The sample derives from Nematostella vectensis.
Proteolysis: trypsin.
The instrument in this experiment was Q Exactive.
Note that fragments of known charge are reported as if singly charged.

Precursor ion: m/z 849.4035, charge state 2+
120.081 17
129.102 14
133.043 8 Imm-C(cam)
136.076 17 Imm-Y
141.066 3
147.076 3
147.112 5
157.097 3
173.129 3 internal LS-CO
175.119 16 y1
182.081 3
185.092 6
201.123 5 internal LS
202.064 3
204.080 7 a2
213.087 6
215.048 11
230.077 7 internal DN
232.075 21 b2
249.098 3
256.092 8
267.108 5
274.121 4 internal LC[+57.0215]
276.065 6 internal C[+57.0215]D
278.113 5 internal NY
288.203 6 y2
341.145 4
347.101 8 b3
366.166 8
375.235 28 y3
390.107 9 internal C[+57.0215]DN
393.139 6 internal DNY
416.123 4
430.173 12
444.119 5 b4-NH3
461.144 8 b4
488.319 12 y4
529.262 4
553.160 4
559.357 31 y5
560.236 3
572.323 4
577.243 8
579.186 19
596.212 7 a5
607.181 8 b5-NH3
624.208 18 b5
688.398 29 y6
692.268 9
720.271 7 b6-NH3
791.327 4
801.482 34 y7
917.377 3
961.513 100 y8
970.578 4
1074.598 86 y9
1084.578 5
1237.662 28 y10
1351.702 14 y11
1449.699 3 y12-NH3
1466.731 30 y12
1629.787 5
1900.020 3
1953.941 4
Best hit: AC[+57.0215]DNYLC[+57.0215]LEALSLR, confident, 99%
Formula: C71H116N20O24S2
Monoisotopic mass: 1696.7913 Da
Share of listed intensity explained: 75%
Bond coverage: 12 of 13
Precursor neutral mass: 1696.792 Da
Cleavage: one end was not made by the enzyme
Order taken from the database: A1-C2